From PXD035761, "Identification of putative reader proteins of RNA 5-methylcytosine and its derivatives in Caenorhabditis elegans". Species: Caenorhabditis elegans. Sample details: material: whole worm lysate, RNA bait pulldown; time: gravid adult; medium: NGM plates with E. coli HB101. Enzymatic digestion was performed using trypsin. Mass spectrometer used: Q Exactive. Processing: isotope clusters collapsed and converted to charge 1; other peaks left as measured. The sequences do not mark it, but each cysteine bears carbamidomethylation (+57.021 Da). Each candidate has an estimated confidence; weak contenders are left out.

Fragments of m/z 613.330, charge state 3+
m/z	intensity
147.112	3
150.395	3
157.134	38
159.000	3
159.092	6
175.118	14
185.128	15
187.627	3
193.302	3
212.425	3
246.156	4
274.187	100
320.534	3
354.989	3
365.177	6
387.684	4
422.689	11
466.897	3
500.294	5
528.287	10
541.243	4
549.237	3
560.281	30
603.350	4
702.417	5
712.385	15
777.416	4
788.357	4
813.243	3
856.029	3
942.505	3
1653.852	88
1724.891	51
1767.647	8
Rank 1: IATENRPAPGEVTIDVR (90%)
Modified residues: none | Molecular formula: C78H132N24O27 | Calculated mass: 1836.9694 Da | Bond coverage: 7 of 16
Fragment matches: {"y2": 274.187, "y15": 1653.852, "y16": 1724.891, "a2": 157.134, "y13^2": 712.385, "b2": 185.128, "y1": 175.118, "y6": 702.417, "y5": 603.350}